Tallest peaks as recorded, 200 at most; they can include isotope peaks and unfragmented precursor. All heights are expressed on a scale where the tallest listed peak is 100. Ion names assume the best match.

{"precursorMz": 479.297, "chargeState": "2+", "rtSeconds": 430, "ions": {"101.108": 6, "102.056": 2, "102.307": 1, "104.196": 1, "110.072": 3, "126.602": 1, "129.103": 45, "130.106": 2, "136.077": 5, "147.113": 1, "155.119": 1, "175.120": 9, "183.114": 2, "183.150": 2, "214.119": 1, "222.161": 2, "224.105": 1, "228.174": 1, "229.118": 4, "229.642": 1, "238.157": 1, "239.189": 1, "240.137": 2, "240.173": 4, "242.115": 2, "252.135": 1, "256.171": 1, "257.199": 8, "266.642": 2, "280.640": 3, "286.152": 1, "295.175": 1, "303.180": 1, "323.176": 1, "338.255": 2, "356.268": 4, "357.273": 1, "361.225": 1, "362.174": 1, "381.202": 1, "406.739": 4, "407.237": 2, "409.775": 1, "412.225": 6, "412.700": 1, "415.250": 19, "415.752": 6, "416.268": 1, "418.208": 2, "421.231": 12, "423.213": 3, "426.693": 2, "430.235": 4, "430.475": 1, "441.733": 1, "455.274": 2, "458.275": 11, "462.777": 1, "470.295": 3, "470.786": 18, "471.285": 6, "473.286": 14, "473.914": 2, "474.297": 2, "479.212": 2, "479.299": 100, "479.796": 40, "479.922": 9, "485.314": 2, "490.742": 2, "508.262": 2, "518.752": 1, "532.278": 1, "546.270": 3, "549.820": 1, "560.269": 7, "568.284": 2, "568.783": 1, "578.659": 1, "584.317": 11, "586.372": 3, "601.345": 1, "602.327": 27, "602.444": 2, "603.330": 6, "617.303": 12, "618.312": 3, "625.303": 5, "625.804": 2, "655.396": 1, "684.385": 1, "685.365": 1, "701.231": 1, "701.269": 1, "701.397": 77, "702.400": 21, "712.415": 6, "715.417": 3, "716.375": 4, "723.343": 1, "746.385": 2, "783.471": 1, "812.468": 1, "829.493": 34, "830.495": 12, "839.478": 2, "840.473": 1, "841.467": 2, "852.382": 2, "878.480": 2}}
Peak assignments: 175.12 y1 | 303.18 y2 | 416.27 y3 | 473.29 y4 | 602.33 y5 | 701.40 y6 | 829.49 y7 | 415.25 y7(2+) | 257.20 b2 | 356.27 b3 | 485.31 b4 | 783.47 b7 | 286.15 y2-NH3 | 455.27 y4-H2O | 584.32 y5-H2O | 812.47 y7-NH3 | 406.74 y7-NH3(2+) | 239.19 b2-H2O | 240.17 b2-NH3 | 338.26 b3-H2O | 101.11 a1 | 470.30 p-H2O(2+) | 470.79 p-NH3(2+) | 479.30 p(2+) | 228.17 int(KV) | 229.12 int(VE) | 102.06 immonium E | 357.27 b3 iso1 | 407.24 y7-NH3(2+) iso1 | 415.75 y7(2+) iso1 | 471.29 p-NH3(2+) iso1 | 603.33 y5 iso1 | 702.40 y6 iso1 | 830.50 y7 iso1
Match: KKVEGLQR
ID confidence: 0.99
Chemical formula: C41H76N14O12
Theoretical neutral mass: 956.5767 Da
Backbone bonds with an ion: 7 of 7
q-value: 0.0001
Order not fixed by the main ion series: none
Probably mixed in: RHEHYEKPSVR (3+), giving 423.21 b3 | 458.28 y4 | 560.27 b4 | 586.37 y5 | 715.42 y6 | 852.38 b6 | 878.48 y7

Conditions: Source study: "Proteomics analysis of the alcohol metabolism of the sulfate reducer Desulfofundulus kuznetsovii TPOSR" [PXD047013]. Origin (species): Desulfofundulus sp. TPOSR. Conditions of this sample: strain: TPOSR (DSM 110707); genome: GCF_011393055.1; material: cells; treatment: lactate (20 mM) as electron donor; time: mid-exponential phase. The digesting enzyme was trypsin. MS instrument: Orbitrap Exploris 480 | fragmentation: HCD.